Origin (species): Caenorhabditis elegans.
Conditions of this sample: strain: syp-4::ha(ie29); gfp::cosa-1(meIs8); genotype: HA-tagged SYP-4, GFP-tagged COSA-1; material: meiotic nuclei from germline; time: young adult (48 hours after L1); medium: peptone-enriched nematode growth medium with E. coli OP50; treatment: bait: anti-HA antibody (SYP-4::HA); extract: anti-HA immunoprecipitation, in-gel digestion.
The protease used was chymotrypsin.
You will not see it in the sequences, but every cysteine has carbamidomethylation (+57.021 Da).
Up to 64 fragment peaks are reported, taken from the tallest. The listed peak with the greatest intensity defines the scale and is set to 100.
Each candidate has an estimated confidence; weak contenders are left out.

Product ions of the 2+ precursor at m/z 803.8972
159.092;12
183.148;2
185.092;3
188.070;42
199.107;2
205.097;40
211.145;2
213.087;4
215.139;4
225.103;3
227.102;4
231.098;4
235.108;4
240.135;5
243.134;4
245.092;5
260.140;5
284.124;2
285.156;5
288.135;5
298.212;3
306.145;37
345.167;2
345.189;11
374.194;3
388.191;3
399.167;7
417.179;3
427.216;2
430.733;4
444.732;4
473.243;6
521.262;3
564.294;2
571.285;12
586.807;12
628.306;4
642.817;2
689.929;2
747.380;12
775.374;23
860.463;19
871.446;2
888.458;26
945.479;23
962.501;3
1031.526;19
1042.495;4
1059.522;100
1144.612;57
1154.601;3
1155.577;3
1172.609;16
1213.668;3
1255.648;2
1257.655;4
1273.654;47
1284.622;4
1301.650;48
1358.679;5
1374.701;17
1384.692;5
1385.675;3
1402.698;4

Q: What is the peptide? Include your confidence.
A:
1. STRPEGFLGNIETW, probability 0.99

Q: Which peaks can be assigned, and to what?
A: 159.092: immonium W; 199.107: int PE-CO; 205.097: y1; 213.087: int ET-H2O; 215.139: int IE-CO; 227.102: int PE; 231.098: int ET; 243.134: int IE; 284.124: int PEG; 285.156: int LGN; 288.135: y2-H2O; 306.145: y2; 345.189: b3; 388.191: b7^2; 417.179: y3-H2O; 444.732: b8^2; 473.243: b9^2; 521.262: b10-H2O^2; 571.285: b5; 586.807: b11^2; 628.306: b6; 642.817: b12-NH3^2; 747.380: a7; 775.374: b7; 860.463: a8; 888.458: b8; 945.479: b9; 1031.526: a10; 1042.495: b10-NH3; 1059.522: b10; 1144.612: a11; 1154.601: b11-H2O; 1155.577: b11-NH3; 1172.609: b11; 1273.654: a12; 1284.622: b12-NH3; 1301.650: b12; 1374.701: a13; 1384.692: b13-H2O; 1385.675: b13-NH3; 1402.698: b13

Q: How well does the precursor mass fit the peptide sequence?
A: The theoretical value, m/z 803.8966, yields a relative error of +0.7 ppm.

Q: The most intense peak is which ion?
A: The peak at m/z 1059.522 is b10: the first 10 residues (STRPEGFLGN), charge 1+.

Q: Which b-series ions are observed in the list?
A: b3, b5, b6, b7, b8, b9, b10, b11, b12 and b13.